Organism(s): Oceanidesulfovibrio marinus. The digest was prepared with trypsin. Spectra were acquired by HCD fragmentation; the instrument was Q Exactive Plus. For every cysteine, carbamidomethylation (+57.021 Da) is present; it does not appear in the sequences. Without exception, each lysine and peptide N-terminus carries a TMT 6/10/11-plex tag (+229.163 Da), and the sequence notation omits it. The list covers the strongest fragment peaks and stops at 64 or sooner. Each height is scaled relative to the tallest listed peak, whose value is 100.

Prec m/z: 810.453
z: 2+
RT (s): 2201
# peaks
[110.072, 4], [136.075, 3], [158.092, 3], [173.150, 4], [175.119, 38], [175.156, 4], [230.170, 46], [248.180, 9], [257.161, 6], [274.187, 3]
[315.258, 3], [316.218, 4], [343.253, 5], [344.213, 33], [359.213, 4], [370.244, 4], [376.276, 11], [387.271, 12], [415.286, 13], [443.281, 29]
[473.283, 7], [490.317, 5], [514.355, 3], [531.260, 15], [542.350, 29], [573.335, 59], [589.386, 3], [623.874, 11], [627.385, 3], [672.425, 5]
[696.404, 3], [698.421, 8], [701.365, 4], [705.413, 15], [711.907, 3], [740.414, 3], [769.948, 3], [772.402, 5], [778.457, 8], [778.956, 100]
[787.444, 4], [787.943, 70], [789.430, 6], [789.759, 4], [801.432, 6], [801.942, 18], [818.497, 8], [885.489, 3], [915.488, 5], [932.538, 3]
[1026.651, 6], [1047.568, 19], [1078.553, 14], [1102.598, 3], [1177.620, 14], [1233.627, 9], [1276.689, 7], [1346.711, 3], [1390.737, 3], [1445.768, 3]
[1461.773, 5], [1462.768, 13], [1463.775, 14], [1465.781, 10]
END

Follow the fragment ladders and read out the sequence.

Precursor neutral mass is 1618.891 Da (m/z 810.453, charge state 2+).

y ladder (C-terminus first), start = water + proton (19.018):
y1 175.119: +156.101 = R
y2 274.187: +99.068 = V
y3 387.271: +113.084 = L/I
y? 573.335: +186.064 = possibly W, or A + D, or E + G
y? 915.488: +342.153 = an open gap
y? 1078.553: +163.065 = Y
y? 1177.620: +99.067 = V
y? 1276.689: +99.069 = V
Step from the final y ion to the whole peptide (MH+): 343.21 = N with the terminal +229.16

Reading from the N-terminal end, the b series starts at a proton (1.007):
b1 344.213: +343.206 = N with the terminal +229.16
b2 443.281: +99.068 = V
b3 542.350: +99.069 = V
b4 705.413: +163.063 = Y
b5 818.497: +113.084 = L/I
b6 932.538: +114.041 = N
b7 1047.568: +115.030 = D
b9 1233.627: +186.059 = possibly A + D, or E + G
b10 1346.711: +113.084 = L/I
The last b ion falls 255.18 short of MH+ minus water, which corresponds to possibly R + V

Reading, N- to C-terminus: NVVYLND[gap 186.059]LVR (unresolved stretches are given as masses). I and L are not distinguished.

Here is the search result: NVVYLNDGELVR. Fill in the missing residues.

The gap of 186.059 is GE, calculated 186.064.
Whole peptide: calculated 1618.888 Da, measured 1618.891.

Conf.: 0.99
Fragment assignments:
y1+: 175.119
y2+: 274.187
y3+: 387.271
y5+: 573.335
y8+: 915.488
y9+: 1078.553
y10+: 1177.620
y11+: 1276.689
b1+: 344.213
b2+: 443.281
b3+: 542.350
b4+: 705.413
b5+: 818.497
b6+: 932.538
b7+: 1047.568
b9+: 1233.627
b10+: 1346.711
y1-NH3+: 158.092
y2-NH3+: 257.161
y3-NH3+: 370.244
a1+: 316.218
a2+: 415.286
a3+: 514.355
prec-NH3++: 801.942
Imm-Y: 136.075
intact tag: 230.170